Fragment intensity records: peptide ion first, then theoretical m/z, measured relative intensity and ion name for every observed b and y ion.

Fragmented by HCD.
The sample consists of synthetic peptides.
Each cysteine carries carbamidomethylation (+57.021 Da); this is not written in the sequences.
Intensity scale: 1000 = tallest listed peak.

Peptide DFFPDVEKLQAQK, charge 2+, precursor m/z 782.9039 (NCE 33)
1302.705=50 (y11)
1155.637=1000 (y10)
1058.584=180 (y9)
943.557=170 (y8)
844.489=220 (y7)
725.390=30 (y12++)
715.446=160 (y6)
651.856=270 (y11++)
578.322=870 (y10++)
529.796=30 (y9++)
472.282=50 (y8++)
410.171=50 (b3)
263.103=560 (b2)
147.113=60 (y1)

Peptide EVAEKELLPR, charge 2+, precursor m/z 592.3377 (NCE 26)
955.557=333 (y8)
884.520=222 (y7)
755.477=333 (y6)
627.382=556 (y5)
527.816=333 (y9++)
498.340=333 (y4)
478.282=1000 (y8++)
385.256=222 (y3)
378.242=111 (y6++)
300.155=111 (b3)
272.172=333 (y2)
229.118=222 (b2)

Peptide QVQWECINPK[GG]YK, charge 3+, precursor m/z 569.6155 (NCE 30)
1036.524=80 (y7)
876.494=110 (y6)
831.345=170 (b6)
763.410=370 (y5)
740.356=100 (y10++)
676.327=110 (y9++)
671.315=150 (b5)
649.367=1000 (y4)
552.314=100 (y3)
542.272=80 (b4)
518.766=40 (y7++)
356.193=80 (b3)
325.187=200 (y4++)
310.176=120 (y2)
228.134=90 (b2)
147.113=210 (y1)

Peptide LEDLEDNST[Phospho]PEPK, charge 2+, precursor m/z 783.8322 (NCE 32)
1324.530=270 (y11)
1209.504=270 (y10)
1097.403=100 (b9)
1096.419=230 (y9)
967.377=400 (y8)
852.350=150 (y7)
738.307=100 (y6)
600.288=660 (b5)
470.261=820 (y4)
358.161=1000 (b3)
244.166=610 (y2)
243.134=580 (b2)
147.113=70 (y1)

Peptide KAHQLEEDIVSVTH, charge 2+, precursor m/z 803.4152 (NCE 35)
1450.754=20 (b13)
1349.706=30 (b12)
1269.632=20 (y11)
1250.638=50 (b11)
1163.605=80 (b10)
1141.573=60 (y10)
1064.537=140 (b9)
1028.490=30 (y9)
951.453=230 (b8)
899.447=30 (y8)
836.426=40 (b7)
770.404=20 (y7)
707.383=40 (b6)
703.849=90 (y12++)
655.377=20 (y6)
625.822=40 (b11++)
582.306=40 (b10++)
578.341=70 (b5)
542.293=60 (y5)
532.772=90 (b9++)
476.230=160 (b8++)
465.257=70 (b4)
443.225=180 (y4)
356.193=80 (y3)
337.198=110 (b3)
257.124=650 (y2)
200.139=30 (b2)
156.077=1000 (y1)

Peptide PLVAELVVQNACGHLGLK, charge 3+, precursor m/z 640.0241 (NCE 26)
1196.620=140 (y11)
1097.552=210 (y10)
969.493=400 (y9)
949.572=50 (b9)
911.006=220 (y17++)
886.480=20 (b17++)
855.451=570 (y8)
854.464=1000 (y16++)
829.938=20 (b16++)
821.513=150 (b8)
804.930=610 (y15++)
801.427=20 (b15++)
784.413=340 (y7)
769.411=170 (y14++)
744.885=20 (b14++)
722.445=460 (b7)
704.890=170 (y13++)
648.348=150 (y12++)
624.383=240 (y6)
623.376=380 (b6)
598.814=270 (y11++)
567.361=40 (y5)
549.280=130 (y10++)
510.292=140 (b5)
485.250=90 (y9++)
430.302=50 (y4)
428.229=70 (y8++)
392.710=60 (y7++)
381.250=100 (b4)
317.218=130 (y3)
312.695=10 (y6++)
310.213=260 (b3)
260.197=20 (y2)
211.144=610 (b2)
147.113=70 (y1)

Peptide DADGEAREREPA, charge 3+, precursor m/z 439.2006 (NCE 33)
601.294=160 (y5)
600.784=250 (y11++)
565.265=1000 (y10++)
507.752=590 (y9++)
479.241=20 (y8++)
414.720=160 (y7++)
302.098=20 (b3)
187.108=70 (y2)
187.071=100 (b2)

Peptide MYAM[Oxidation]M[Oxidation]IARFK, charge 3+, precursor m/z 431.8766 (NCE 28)
928.474=59 (y7)
781.439=382 (y6)
634.404=382 (y5)
581.791=912 (y9++)
521.319=588 (y4)
513.184=59 (b4)
500.259=1000 (y8++)
464.741=338 (y7++)
450.282=162 (y3)
391.223=103 (y6++)
295.111=132 (b2)
294.181=132 (y2)
147.113=382 (y1)

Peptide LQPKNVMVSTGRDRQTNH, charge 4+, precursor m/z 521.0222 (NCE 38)
871.939=210 (y15++)
807.892=680 (y14++)
770.354=20 (y6)
750.870=220 (y13++)
701.336=380 (y12++)
680.409=20 (b6)
655.327=110 (y5)
635.816=340 (y11++)
613.980=70 (y16+++)
586.282=260 (y10++)
581.629=80 (y15+++)
542.766=50 (y9++)
492.242=30 (y8++)
467.893=20 (y12+++)
371.167=20 (y3)
362.180=20 (y9+++)
270.120=20 (y2)
242.150=250 (b2)
219.114=20 (y5+++)
156.077=1000 (y1)

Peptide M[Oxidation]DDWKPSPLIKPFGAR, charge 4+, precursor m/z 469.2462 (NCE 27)
1086.492=20 (b9)
998.615=20 (y9)
901.562=20 (y8)
876.356=10 (b7)
788.478=70 (y7)
675.394=120 (y6)
655.901=50 (y12++)
591.853=710 (y11++)
576.314=260 (y15+++)
564.176=60 (b4)
547.299=720 (y5)
543.750=10 (b9++)
543.327=210 (y10++)
537.972=170 (y14+++)
499.811=1000 (y9++)
499.629=220 (y13+++)
487.208=20 (b8++)
451.285=140 (y8++)
450.246=150 (y4)
438.681=30 (b7++)
437.603=80 (y12+++)
395.165=10 (b6++)
394.905=250 (y11+++)
394.742=80 (y7++)
378.097=170 (b3)
346.639=10 (b5++)
338.200=90 (y6++)
333.543=330 (y9+++)
303.178=100 (y3)
274.153=410 (y5++)
263.070=130 (b2)
175.119=30 (y1)

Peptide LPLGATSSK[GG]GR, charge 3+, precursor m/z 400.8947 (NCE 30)
990.533=260 (y9)
877.449=1000 (y8)
820.427=340 (y7)
749.390=410 (y6)
648.342=710 (y5)
561.310=760 (y4)
544.296=290 (y10++)
495.770=120 (y9++)
474.278=430 (y3)
452.287=110 (b5)
410.717=120 (y7++)
381.250=130 (b4)
375.199=90 (y6++)
324.675=130 (y5++)
281.159=140 (y4++)
232.140=710 (y2)
211.144=710 (b2)
175.119=150 (y1)

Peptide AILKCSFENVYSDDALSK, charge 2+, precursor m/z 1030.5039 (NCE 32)
1875.879=50 (y16)
1826.863=30 (b16)
1762.795=120 (y15)
1713.779=40 (b15)
1642.742=60 (b14)
1634.700=610 (y14)
1527.715=40 (b13)
1474.670=390 (y13)
1387.638=230 (y12)
1325.656=70 (b11)
1240.569=290 (y11)
1162.593=250 (b10)
1111.527=350 (y10)
1063.524=130 (b9)
997.484=240 (y9)
994.985=30 (y17++)
949.481=120 (b8)
938.443=260 (y16++)
898.415=910 (y8)
881.901=380 (y15++)
857.393=30 (b15++)
817.854=30 (y14++)
735.352=690 (y7)
673.370=130 (b6)
663.332=30 (b11++)
648.320=220 (y6)
586.338=440 (b5)
581.800=80 (b10++)
533.293=420 (y5)
532.266=80 (b9++)
426.307=80 (b4)
418.266=500 (y4)
347.229=360 (y3)
298.213=300 (b3)
234.145=1000 (y2)
185.128=1000 (b2)
147.113=260 (y1)